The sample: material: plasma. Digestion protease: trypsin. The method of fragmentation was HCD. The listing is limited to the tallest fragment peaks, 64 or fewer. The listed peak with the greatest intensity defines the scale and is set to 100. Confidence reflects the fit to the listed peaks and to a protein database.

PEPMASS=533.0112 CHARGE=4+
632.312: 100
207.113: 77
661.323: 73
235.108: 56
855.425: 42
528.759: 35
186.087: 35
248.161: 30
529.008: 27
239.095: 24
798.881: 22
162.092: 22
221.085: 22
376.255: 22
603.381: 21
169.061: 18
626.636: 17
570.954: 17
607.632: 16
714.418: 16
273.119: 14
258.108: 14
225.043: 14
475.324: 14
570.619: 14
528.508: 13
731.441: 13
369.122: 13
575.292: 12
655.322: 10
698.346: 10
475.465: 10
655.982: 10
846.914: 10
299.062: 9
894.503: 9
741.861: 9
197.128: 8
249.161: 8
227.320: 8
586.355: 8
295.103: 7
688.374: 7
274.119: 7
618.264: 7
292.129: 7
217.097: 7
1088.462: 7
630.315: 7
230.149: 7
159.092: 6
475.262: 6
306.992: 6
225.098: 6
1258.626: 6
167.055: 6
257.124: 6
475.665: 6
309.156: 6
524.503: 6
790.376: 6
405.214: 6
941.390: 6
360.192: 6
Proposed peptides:
1) FSGQLNSHGC(cam)FYQQVKTK (prob. 0.99)
Chemical formula: C94H141N27O28S; Neutral mass: 2128.016 Da; Order not fixed by the main ion series: G9-C10, T17-K18
Peak identities: 186.087 -> GQ internal | 207.113 -> a2 | 217.097 -> b2-H2O | 225.098 -> SH internal | 230.149 -> y2-H2O | 235.108 -> b2 | 248.161 -> y2 | 257.124 -> QQ internal | 273.119 -> SGQ internal | 274.119 -> b3-H2O | 292.129 -> b3 | 376.255 -> y3 | 475.324 -> y4 | 528.508 -> prec-H2O++++ | 528.759 -> prec-NH3++++ | 529.008 -> prec-NH3++++ iso1 | 570.619 -> y14+++ | 570.954 -> y14+++ iso1 | 586.355 -> y5-NH3 | 603.381 -> y5 | 618.264 -> b11++ | 632.312 -> y16+++ | 661.323 -> y17+++ | 698.346 -> y11++ | 714.418 -> y6-NH3 | 731.441 -> y6 | 741.861 -> y12++ | 790.376 -> y13-NH3++ | 798.881 -> y13++ | 846.914 -> y14-NH3++ | 855.425 -> y14++ | 894.503 -> y7 | 1088.462 -> b10 | 1258.626 -> y10